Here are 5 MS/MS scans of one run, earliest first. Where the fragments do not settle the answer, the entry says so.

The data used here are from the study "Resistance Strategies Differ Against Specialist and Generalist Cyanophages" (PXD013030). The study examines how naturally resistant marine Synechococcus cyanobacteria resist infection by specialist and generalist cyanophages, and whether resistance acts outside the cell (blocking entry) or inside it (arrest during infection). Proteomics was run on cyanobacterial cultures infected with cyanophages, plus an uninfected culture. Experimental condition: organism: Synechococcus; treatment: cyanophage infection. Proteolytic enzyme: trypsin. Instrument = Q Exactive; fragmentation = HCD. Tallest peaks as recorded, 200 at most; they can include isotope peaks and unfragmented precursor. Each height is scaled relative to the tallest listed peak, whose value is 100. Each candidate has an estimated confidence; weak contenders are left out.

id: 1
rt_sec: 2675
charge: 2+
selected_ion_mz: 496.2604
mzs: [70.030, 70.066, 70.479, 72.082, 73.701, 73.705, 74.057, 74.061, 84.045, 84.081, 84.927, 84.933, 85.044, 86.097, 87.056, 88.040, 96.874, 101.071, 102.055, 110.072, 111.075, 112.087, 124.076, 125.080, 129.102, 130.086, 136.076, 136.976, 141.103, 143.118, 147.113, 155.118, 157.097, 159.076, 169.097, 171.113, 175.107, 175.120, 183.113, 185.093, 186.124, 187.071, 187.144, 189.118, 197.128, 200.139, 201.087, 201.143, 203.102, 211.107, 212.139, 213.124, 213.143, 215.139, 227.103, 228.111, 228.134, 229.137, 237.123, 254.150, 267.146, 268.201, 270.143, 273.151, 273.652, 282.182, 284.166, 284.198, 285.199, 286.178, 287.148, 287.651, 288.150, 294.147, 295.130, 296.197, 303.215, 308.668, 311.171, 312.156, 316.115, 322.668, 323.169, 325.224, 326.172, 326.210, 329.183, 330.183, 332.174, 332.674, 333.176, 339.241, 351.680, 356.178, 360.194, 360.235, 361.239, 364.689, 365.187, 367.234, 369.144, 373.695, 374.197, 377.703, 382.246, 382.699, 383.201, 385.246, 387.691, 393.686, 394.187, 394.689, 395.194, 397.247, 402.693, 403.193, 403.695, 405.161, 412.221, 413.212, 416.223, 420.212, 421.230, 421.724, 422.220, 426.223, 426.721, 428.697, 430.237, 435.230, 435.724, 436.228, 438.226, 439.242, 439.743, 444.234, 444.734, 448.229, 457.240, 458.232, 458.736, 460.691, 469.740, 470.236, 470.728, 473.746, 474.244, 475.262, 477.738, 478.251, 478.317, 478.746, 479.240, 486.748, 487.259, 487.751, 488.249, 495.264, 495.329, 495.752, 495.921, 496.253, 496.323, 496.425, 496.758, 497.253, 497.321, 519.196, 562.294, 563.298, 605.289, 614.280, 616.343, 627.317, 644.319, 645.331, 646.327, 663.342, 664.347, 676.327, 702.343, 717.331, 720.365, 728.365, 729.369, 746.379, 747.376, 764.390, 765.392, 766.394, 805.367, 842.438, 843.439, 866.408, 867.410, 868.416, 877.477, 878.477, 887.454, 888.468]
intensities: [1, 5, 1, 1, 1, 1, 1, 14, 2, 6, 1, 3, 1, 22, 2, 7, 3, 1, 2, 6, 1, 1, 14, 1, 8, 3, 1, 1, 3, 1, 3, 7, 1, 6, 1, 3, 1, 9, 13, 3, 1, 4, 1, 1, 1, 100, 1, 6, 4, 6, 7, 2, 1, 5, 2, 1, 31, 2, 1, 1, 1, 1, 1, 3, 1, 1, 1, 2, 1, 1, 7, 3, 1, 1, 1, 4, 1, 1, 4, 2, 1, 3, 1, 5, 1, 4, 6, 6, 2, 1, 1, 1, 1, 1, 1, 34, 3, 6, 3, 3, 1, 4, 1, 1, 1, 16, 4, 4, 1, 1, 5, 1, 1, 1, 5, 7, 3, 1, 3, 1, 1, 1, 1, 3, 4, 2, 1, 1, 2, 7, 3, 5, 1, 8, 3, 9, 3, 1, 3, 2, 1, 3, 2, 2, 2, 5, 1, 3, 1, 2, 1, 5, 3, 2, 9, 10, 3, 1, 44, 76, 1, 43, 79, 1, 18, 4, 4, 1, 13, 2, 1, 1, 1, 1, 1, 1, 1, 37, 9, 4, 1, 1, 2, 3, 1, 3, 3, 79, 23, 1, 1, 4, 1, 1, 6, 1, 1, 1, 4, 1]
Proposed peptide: NLTTSDK(cam)R - 0.75
Ion assignments: 74.061: imm T; 86.097: imm L/I; 87.056: a1; 88.040: imm D; 112.087: imm R-NH3; 175.107: TT-CO internal; 175.120: y1; 185.093: TT-H2O internal; 187.144: LT-CO internal; 197.128: LT-H2O internal; 200.139: a2; 201.143: a2+i; 203.102: TT internal; 211.107: b2-NH3; 215.139: LT internal; 228.134: b2; 229.137: b2+i; 311.171: b3-H2O; 312.156: b3-NH3; 329.183: b3; 332.174: y5²⁺; 332.674: y5²⁺+i; 360.235: y2; 361.239: y2+i; 373.695: y6-H2O²⁺; 374.197: y6-H2O²⁺+i; 382.699: y6²⁺; 383.201: y6²⁺+i; 405.161: TTSD internal; 412.221: b4-H2O; 439.242: y7²⁺; 439.743: y7²⁺+i; 458.232: y3-NH3; 475.262: y3; 487.259: prec-H2O²⁺; 487.751: prec-NH3²⁺; 488.249: prec-NH3²⁺+i; 562.294: y4; 563.298: y4+i; 614.280: b6-H2O; 645.331: y5-H2O; 663.342: y5; 664.347: y5+i; 746.379: y6-H2O; 747.376: y6-H2O+i; 764.390: y6; 765.392: y6+i; 766.394: y6+2i; 877.477: y7; 878.477: y7+i

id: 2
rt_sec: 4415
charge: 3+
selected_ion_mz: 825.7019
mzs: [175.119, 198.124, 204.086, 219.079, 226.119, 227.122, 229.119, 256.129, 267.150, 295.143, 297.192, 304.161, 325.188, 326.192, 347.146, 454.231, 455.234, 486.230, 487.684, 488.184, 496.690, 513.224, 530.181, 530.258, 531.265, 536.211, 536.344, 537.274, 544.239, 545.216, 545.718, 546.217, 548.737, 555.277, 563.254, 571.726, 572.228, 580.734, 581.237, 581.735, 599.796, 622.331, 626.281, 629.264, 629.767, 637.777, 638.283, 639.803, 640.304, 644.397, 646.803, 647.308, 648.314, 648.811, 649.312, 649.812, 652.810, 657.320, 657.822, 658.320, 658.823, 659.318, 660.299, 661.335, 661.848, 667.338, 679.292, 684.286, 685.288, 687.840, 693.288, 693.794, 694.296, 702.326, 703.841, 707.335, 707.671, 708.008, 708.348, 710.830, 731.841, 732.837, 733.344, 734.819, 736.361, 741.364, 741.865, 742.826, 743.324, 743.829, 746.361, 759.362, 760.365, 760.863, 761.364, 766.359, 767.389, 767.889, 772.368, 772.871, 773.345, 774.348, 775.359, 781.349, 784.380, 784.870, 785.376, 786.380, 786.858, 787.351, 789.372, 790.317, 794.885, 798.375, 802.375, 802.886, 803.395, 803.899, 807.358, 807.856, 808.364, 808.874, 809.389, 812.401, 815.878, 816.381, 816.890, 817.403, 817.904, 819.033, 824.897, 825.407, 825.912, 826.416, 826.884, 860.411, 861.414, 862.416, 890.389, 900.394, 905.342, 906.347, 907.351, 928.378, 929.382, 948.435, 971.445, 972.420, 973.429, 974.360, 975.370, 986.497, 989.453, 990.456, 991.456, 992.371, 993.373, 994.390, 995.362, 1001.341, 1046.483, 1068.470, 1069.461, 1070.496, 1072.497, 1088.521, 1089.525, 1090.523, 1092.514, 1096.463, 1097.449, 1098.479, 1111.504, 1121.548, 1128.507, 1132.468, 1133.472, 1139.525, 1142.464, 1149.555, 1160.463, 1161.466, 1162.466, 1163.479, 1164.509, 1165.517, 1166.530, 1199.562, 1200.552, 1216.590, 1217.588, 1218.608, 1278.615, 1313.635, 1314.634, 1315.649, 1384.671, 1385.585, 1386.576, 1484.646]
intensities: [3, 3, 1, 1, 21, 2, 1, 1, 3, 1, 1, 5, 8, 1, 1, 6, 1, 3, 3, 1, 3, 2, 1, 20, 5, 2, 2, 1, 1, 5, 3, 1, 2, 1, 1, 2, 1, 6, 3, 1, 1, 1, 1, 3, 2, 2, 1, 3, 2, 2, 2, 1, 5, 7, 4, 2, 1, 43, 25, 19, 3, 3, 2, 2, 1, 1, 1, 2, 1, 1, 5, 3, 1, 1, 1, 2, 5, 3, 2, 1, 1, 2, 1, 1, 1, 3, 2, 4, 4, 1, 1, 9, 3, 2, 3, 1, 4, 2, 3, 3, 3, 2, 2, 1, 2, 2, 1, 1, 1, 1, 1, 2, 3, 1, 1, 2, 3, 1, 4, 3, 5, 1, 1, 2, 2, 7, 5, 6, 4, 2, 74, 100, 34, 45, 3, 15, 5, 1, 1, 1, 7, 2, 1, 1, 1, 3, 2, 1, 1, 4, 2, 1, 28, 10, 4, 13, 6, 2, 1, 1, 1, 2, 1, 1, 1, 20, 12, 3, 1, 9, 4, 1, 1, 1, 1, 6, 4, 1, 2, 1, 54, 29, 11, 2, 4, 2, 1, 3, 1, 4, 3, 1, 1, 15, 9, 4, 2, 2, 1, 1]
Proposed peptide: M(ox)AGQRDDDSPAPQVETTQPEER as its M+2 isotope - 0.99
PTMs: oxidation on M1
Chemical formula: C98H157N31O42S
Calculated mass: 2472.0823 Da
Ion assignments: 175.119: y1; 198.124: PQ-CO internal; 219.079: b2; 226.119: PQ internal; 227.122: PQ internal+i; 229.119: VE internal; 256.129: SPA internal; 304.161: y2; 325.188: PQV internal; 326.192: PQV internal+i; 454.231: PQVE internal; 455.234: PQVE internal+i; 486.230: y8-H2O²⁺; 487.684: b9-H2O²⁺; 488.184: b9-H2O²⁺+i; 496.690: b9²⁺; 513.224: y4-NH3; 530.258: y4; 531.265: y4+i; 536.211: b10-H2O²⁺; 545.216: b10²⁺; 545.718: b10²⁺+i; 546.217: b10²⁺+2i; 555.277: PQVET internal; 571.726: b11-H2O²⁺; 572.228: b11-H2O²⁺+i; 580.734: b11²⁺; 581.237: b11²⁺+i; 581.735: b11²⁺+2i; 629.264: b12²⁺; 629.767: b12²⁺+i; 648.314: y11-H2O²⁺; 648.811: y11-NH3²⁺; 649.312: y11-NH3²⁺+i; 649.812: y11-NH3²⁺+2i; 657.320: y11²⁺; 657.822: y11²⁺+i; 658.320: y11²⁺+2i; 658.823: y11²⁺+3i; 684.286: b13-H2O²⁺; 693.288: b13²⁺; 693.794: b13²⁺+i; 694.296: b13²⁺+2i; 741.364: y13²⁺; 741.865: y13²⁺+i; 742.826: b14²⁺; 743.324: b14²⁺+i; 743.829: b14²⁺+2i; 759.362: y6; 760.365: y6+i; 761.364: y6+2i; 790.317: b7; 819.033: prec-H2O³⁺; 860.411: y7; 861.414: y7+i; 862.416: y7+2i; 905.342: b8; 906.347: b8+i; 907.351: b8+2i; 928.378: b9-CH4SO; 929.382: b9-CH4SO+i; 971.445: y8-H2O; 972.420: b18²⁺; 974.360: b9-H2O; 975.370: b9-H2O+i; 989.453: y8; 990.456: y8+i; 991.456: y8+2i; 992.371: b9; 993.373: b9+i; 1088.521: y9; 1089.525: y9+i; 1090.523: y9+2i; 1096.463: b11-CH4SO; 1132.468: a11; 1133.472: a11+i; 1142.464: b11-H2O; 1160.463: b11; 1161.466: b11+i; 1162.466: b11+2i; 1163.479: b11+3i; 1199.562: y10-NH3; 1216.590: y10; 1217.588: y10+i; 1313.635: y11; 1314.634: y11+i; 1315.649: y11+2i; 1384.671: y12; 1385.585: b13; 1484.646: b14

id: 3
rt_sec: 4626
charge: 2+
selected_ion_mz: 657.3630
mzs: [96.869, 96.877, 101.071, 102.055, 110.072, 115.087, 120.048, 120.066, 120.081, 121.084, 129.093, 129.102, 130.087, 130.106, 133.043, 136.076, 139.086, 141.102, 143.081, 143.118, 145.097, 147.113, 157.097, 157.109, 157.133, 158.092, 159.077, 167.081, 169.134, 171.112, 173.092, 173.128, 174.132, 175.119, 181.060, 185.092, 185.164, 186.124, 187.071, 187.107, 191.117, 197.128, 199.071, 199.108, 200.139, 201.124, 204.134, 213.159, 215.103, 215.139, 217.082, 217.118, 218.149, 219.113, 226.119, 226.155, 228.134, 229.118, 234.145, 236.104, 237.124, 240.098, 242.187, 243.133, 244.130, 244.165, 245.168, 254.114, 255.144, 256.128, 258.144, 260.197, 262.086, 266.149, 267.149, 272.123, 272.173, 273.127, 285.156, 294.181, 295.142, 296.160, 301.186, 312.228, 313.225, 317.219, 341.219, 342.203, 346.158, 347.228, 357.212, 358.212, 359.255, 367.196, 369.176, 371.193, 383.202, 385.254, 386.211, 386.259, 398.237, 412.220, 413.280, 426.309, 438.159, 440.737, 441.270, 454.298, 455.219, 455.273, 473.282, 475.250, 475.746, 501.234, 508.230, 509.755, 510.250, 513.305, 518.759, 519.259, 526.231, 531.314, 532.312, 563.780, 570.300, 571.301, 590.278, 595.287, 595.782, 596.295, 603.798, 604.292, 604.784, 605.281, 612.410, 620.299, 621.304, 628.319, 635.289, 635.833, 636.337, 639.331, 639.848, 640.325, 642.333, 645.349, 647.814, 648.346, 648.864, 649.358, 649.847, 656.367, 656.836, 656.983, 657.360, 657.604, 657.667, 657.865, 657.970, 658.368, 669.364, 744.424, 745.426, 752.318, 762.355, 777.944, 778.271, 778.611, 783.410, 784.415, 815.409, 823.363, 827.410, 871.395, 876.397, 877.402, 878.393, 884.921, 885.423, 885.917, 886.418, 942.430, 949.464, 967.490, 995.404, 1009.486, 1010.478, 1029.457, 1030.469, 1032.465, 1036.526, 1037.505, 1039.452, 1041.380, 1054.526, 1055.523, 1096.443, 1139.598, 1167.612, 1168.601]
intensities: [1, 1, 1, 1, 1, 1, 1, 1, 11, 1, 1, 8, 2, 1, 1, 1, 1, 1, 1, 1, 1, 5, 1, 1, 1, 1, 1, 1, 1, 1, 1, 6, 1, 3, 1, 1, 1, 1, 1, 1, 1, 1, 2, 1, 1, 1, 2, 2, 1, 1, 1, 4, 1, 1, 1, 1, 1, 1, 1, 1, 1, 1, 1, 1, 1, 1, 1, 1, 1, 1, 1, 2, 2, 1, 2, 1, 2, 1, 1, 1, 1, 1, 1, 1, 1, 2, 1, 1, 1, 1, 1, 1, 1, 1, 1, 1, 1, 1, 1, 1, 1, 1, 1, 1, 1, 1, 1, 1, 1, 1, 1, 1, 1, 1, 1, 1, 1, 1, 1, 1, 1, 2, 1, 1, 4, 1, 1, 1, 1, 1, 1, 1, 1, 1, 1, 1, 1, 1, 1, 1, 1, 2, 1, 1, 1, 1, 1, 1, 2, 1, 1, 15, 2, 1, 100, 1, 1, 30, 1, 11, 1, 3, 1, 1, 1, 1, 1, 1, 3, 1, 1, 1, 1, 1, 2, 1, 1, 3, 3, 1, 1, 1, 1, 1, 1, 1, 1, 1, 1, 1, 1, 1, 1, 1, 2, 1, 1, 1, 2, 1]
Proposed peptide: RIGQN(deam)VNPSSIK - 0.99
PTMs: deamidation on N5
Chemical formula: C55H96N18O19
Calculated mass: 1312.7099 Da
Ion assignments: 101.071: imm Q; 129.102: y1-H2O; 130.087: y1-NH3; 130.106: y1-H2O+i; 147.113: y1; 242.187: y2-H2O; 254.114: PSS-H2O internal; 260.197: y2; 272.123: PSS internal; 347.228: y3; 383.202: b7-H2O²⁺; 440.737: b8²⁺; 455.273: b4; 475.250: b9-H2O²⁺; 513.305: y5-H2O; 518.759: b10-H2O²⁺; 519.259: b10-H2O²⁺+i; 531.314: y5; 532.312: y5+i; 570.300: b5; 571.301: b5+i; 645.349: y6; 657.360: prec²⁺; 657.865: prec²⁺+i; 658.368: prec²⁺+2i; 669.364: b6; 744.424: y7; 745.426: y7+i; 783.410: b7; 784.415: b7+i; 967.490: b9; 1036.526: b10-H2O; 1037.505: b10-NH3; 1054.526: b10; 1055.523: b10+i; 1139.598: y11-H2O; 1167.612: b11

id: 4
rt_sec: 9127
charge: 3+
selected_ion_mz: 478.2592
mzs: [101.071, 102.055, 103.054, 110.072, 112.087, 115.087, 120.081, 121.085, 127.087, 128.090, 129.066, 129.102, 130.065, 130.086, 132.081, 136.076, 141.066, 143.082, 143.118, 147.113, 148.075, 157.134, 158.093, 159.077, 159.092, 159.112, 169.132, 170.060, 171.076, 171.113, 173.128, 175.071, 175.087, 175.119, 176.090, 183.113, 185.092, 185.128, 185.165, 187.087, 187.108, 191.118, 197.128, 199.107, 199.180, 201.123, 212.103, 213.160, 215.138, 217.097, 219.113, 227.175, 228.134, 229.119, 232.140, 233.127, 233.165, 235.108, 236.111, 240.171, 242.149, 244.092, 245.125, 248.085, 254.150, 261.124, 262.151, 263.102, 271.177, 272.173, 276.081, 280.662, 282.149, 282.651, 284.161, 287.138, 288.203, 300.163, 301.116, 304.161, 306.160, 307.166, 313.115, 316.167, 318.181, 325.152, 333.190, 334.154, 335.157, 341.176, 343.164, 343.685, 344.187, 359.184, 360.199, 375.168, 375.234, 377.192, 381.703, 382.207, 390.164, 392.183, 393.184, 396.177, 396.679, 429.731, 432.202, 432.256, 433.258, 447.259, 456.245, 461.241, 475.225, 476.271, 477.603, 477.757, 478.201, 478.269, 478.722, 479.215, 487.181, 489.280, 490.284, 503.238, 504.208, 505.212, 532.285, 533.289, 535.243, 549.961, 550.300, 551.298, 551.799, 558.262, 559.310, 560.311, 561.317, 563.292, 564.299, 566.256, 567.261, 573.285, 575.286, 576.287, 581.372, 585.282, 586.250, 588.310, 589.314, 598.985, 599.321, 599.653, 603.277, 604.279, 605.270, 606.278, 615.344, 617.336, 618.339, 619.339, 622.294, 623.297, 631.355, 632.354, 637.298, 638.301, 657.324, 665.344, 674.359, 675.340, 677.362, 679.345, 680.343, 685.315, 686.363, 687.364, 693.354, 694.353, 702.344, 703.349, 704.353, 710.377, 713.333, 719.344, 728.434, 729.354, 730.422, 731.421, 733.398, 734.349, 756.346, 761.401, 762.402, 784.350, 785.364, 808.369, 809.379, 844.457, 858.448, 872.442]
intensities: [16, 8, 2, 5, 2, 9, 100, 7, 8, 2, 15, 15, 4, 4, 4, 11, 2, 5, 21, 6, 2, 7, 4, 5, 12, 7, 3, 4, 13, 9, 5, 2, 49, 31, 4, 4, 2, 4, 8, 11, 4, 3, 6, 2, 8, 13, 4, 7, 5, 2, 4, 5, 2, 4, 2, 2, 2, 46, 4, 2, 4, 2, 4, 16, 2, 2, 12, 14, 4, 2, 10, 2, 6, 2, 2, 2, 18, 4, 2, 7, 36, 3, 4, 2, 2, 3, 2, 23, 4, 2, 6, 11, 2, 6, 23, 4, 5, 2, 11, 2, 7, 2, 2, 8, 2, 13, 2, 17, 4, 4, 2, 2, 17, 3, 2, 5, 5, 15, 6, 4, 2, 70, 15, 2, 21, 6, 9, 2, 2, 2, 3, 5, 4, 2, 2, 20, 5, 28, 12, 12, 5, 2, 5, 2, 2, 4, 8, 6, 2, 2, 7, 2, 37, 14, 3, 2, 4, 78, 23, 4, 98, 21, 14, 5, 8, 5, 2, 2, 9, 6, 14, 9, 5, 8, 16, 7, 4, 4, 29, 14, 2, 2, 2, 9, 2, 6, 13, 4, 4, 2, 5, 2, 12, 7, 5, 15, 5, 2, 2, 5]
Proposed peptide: NPYEVVIGAGGLSR as its M+1 isotope - 0.99
PTMs: none
Chemical formula: C63H102N18O20
Calculated mass: 1430.7518 Da
Ion assignments: 102.055: imm E; 112.087: imm R-NH3; 136.076: imm Y; 158.093: y1-NH3; 175.119: y1; 212.103: b2; 228.134: GGL internal; 242.149: IGA internal; 245.125: y2-NH3; 262.151: y2; 280.662: y6²⁺; 300.163: y7-H2O²⁺; 375.168: b3; 375.234: y3; 390.164: PYE internal; 392.183: YEV internal; 432.256: y4; 433.258: y4+i; 487.181: b4-NH3; 489.280: y5; 490.284: y5+i; 504.208: b4; 505.212: b4+i; 560.311: y6; 561.317: y6+i; 586.250: b5-NH3; 599.321: y7-H2O; 603.277: b5; 604.279: b5+i; 617.336: y7; 618.339: y7+i; 619.339: y7+2i; 685.315: b6-NH3; 702.344: b6; 703.349: b6+i; 704.353: b6+2i; 730.422: y8; 731.421: y8+i; 844.457: a8; 872.442: b8

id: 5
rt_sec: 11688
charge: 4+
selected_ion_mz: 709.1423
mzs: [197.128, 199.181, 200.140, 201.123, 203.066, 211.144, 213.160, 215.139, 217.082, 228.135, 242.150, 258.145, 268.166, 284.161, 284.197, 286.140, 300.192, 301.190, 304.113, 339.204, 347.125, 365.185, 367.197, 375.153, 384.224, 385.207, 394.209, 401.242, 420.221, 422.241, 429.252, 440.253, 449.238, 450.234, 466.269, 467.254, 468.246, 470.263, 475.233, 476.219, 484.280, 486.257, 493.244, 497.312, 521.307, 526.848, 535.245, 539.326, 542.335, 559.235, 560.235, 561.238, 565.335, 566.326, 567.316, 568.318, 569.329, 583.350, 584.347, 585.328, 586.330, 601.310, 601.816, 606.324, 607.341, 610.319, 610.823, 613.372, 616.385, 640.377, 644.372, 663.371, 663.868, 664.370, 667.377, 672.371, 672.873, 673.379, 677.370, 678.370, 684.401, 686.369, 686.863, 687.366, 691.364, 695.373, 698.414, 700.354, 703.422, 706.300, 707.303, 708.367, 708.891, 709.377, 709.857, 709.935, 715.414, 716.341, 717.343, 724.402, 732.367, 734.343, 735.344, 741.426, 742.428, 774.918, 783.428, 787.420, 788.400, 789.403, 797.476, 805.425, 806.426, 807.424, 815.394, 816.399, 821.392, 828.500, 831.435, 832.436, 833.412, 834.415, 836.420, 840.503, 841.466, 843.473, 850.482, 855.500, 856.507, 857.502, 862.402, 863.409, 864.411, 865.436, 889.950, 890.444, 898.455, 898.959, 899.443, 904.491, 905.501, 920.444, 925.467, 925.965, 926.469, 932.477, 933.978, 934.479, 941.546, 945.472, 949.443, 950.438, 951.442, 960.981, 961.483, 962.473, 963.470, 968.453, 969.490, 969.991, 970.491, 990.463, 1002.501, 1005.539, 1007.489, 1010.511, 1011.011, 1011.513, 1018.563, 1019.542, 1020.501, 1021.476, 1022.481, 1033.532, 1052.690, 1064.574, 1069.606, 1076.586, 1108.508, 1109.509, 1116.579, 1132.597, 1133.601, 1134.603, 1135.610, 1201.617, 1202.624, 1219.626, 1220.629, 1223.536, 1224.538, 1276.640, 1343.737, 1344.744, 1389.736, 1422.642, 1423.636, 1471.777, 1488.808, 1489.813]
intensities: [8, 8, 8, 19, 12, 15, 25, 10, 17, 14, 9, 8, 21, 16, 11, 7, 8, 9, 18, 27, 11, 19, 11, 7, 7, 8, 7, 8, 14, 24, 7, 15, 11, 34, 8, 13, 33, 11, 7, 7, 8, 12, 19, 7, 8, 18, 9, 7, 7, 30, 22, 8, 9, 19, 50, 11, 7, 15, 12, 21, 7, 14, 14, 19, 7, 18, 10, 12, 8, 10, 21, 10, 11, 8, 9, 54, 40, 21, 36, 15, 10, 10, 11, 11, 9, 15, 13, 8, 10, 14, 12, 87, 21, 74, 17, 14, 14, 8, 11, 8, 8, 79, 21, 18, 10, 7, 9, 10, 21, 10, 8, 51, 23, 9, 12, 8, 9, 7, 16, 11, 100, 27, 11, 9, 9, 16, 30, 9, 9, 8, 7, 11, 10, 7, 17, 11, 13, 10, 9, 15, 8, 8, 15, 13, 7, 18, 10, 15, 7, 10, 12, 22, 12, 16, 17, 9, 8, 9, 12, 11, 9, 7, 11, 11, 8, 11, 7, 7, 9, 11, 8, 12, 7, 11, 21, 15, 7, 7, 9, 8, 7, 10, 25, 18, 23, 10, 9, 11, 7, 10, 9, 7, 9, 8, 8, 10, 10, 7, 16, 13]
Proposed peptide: VLNGLKETYNSLGVPIGATVQAIQAM(ox)K as its M+2 isotope - 0.99
PTMs: oxidation on M26
Chemical formula: C125H211N33O39S
Calculated mass: 2830.5263 Da
Ion assignments: 213.160: b2; 242.150: IGA internal; 258.145: SLG internal; 268.166: PIG internal; 301.190: y3-CH4SO; 339.204: PIGA internal; 365.185: y3; 367.197: b4-NH3; 384.224: b4; 440.253: PIGAT internal; 475.233: y4-H2O; 476.219: y4-NH3; 493.244: y4; 497.312: b5; 601.310: b11-H2O²⁺; 601.816: b11-H2O²⁺+i; 606.324: y5; 610.319: b11²⁺; 610.823: b11²⁺+i; 613.372: y6-CH4SO; 640.377: y13-CH4SO²⁺; 663.371: y13-H2O²⁺; 663.868: y13-H2O²⁺+i; 664.370: y13-H2O²⁺+2i; 672.371: y13²⁺; 672.873: y13²⁺+i; 673.379: y13²⁺+2i; 677.370: y6; 678.370: y6+i; 686.369: b13-H2O²⁺; 686.863: b13-NH3²⁺; 687.366: b13-NH3²⁺+i; 695.373: b13²⁺; 741.426: y7-CH4SO; 742.428: y7-CH4SO+i; 788.400: y7-NH3; 789.403: y7-NH3+i; 805.425: y7; 806.426: y7+i; 807.424: y7+2i; 841.466: b16-NH3²⁺; 850.482: y17²⁺; 855.500: b8; 856.507: b8+i; 904.491: y8; 905.501: y8+i; 941.546: y9-CH4SO; 1005.539: y9; 1018.563: b9; 1069.606: y11-CH4SO; 1076.586: y10; 1116.579: y11-NH3; 1132.597: b10; 1133.601: y11; 1134.603: y11+i; 1135.610: y11+2i; 1201.617: b11-H2O; 1202.624: b11-H2O+i; 1219.626: b11; 1220.629: b11+i; 1343.737: y13; 1344.744: y13+i; 1389.736: b13; 1471.777: b14-NH3; 1488.808: b14; 1489.813: b14+i